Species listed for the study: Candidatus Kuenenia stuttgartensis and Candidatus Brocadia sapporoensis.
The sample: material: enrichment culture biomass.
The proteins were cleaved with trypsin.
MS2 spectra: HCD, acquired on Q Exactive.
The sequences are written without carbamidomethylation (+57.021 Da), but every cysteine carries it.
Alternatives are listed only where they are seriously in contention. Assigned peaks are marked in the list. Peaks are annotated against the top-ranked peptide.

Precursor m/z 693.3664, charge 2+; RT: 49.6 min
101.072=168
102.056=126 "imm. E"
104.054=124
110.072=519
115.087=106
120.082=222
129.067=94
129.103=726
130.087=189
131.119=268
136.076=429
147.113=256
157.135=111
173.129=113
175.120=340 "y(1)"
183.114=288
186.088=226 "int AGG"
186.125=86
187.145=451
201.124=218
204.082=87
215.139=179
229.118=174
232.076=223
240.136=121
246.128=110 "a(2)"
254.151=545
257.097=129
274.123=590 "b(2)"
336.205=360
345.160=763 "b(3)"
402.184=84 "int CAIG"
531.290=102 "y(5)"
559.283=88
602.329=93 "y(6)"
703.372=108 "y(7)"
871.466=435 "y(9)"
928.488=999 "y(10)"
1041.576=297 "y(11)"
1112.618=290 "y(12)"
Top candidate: ICAIGPATAGGIER - high
Modifications: only the fixed ones | Precursor mass error: +3.6 ppm | Share of listed intensity explained: 42% | Backbone bonds with an ion: 8 of 13 | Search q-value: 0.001 | Observed mass: 1384.718 Da | Order not shown by the fragments: I1-C2, P6-A7, G10-E13